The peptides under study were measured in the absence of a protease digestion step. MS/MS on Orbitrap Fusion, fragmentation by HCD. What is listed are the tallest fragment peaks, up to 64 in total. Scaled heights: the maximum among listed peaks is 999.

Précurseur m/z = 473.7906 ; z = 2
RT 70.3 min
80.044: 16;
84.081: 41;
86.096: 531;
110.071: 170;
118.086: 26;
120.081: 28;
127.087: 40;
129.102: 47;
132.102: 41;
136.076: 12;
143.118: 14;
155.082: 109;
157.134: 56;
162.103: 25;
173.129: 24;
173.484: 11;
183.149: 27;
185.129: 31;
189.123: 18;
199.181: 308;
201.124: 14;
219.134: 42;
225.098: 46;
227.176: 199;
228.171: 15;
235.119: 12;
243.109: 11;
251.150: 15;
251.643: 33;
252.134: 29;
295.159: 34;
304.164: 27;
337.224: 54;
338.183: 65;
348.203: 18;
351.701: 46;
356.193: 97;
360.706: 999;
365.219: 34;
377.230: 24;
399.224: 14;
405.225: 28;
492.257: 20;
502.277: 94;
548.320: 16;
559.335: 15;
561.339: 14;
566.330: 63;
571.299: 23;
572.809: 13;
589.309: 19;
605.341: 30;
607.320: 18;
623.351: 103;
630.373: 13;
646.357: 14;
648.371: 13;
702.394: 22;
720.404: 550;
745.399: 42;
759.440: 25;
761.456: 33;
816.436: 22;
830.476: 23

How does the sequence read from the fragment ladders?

Precursor record: m/z 473.7906 | charge 2+ | neutral mass 945.567 Da.

The y series goes from the C-terminus, and its starting value is water plus a proton (19.018):
y1 132.102: +113.084 = L/I
y2 219.134: +87.032 = S
y3 356.193: +137.059 = H
y5 566.330: +210.137 = a gap that may be L/I + P (this step gives no order)
y6 623.351: +57.021 = G
y7 720.404: +97.053 = P
Final y -> MH+: 226.17 = possibly L/I + L/I

So far the sequence reads (226.17 Da)PG(210.137 Da)HSL, with masses in place of the unread parts. L is written for L/I.

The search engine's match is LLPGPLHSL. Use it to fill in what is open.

226.17 Da is LL, whose residues add up to 226.168.
210.137 Da is PL, whose residues add up to 210.137.
The whole peptide comes to 945.565 Da, against 945.567 measured.

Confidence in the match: firm
Ion assignments: 132.10 (y1); 219.13 (y2); 356.19 (y3); 566.33 (y5); 623.35 (y6); 720.40 (y7); 360.71 (y7^2); 227.18 (b2); 201.12 (y2-H2O); 338.18 (y3-H2O); 548.32 (y5-H2O); 605.34 (y6-H2O); 702.39 (y7-H2O); 351.70 (y7-H2O^2); 199.18 (a2); 127.09 (internal PG-CO); 155.08 (internal PG); 225.10 (internal HS); 251.15 (internal LH); 252.13 (internal PGP); 348.20 (internal PLH); 365.22 (internal LPGP); 405.23 (internal GPLH); 502.28 (internal PGPLH); 589.31 (internal PGPLHS); 86.10 (imm L/I); 110.07 (imm H)